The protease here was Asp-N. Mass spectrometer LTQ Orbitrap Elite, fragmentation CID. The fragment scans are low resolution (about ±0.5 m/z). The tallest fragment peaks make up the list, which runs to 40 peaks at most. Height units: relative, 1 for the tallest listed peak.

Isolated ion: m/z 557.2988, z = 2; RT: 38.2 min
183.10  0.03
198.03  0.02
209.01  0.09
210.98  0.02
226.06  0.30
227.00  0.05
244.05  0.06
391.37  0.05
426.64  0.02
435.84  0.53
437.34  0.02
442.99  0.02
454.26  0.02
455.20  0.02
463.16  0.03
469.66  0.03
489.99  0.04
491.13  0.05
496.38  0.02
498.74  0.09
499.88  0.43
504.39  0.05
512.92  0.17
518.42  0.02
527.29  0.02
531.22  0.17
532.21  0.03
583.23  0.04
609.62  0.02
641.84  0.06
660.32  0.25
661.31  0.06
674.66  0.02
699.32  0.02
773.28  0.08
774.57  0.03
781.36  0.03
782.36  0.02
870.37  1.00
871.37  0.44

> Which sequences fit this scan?
- DKPIEGREVA (99%)

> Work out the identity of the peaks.
| m/z | ion |
|---|---|
| 226.06 | b(2)-H2O |
| 244.05 | b(2) |
| 435.84 | y(8) 2+ |
| 454.26 | b(4) |
| 499.88 | y(9) 2+ |
| 512.92 | b(9) 2+ |
| 531.22 | y(5) |
| 532.21 | y(5) M+1 |
| 583.23 | b(5) |
| 660.32 | y(6) |
| 661.31 | y(6) M+1 |
| 773.28 | y(7) |
| 870.37 | y(8) |
| 871.37 | y(8) M+1 |

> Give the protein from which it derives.
Elongation factor 1-gamma (tef3, P40921), residues 394 to 403.

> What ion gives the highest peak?
The signal at m/z 870.37 is annotated y(8): the last 8 residues (PIEGREVA), charge 1+.